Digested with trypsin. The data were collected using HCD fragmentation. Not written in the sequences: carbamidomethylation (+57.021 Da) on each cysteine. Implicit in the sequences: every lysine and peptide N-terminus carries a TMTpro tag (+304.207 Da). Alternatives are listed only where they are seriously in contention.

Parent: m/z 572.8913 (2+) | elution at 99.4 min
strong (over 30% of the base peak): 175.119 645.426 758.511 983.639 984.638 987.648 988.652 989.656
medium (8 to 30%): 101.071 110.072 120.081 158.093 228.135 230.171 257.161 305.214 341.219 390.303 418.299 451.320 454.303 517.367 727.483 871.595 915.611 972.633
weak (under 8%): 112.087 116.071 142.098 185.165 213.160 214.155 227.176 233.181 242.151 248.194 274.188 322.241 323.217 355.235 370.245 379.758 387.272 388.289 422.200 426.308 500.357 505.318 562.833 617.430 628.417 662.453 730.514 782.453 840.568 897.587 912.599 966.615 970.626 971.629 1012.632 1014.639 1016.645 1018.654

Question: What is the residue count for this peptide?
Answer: 7 residues in total.

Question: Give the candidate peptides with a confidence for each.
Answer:
* LVQLLVR - confident

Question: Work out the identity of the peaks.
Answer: 101.071 Q immonium, 112.087 R-NH3 immonium, 158.093 y1-NH3+, 175.119 y1+, 257.161 y2-NH3+, 274.188 y2+, 305.214 tag ion, 341.219 int. VQL, 355.235 int. QLL, 370.245 y3-NH3+, 387.272 y3+, 390.303 a1+, 418.299 b1+, 454.303 int. VQLL, 500.357 y4+, 517.367 b2+, 617.430 a3+, 628.417 y5+, 645.426 b3+, 727.483 y6+, 730.514 a4+, 758.511 b4+, 871.595 b5+

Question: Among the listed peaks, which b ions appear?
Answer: b1, b2, b3, b4 and b5.

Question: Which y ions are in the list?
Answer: y1, y2, y3, y4, y5 and y6.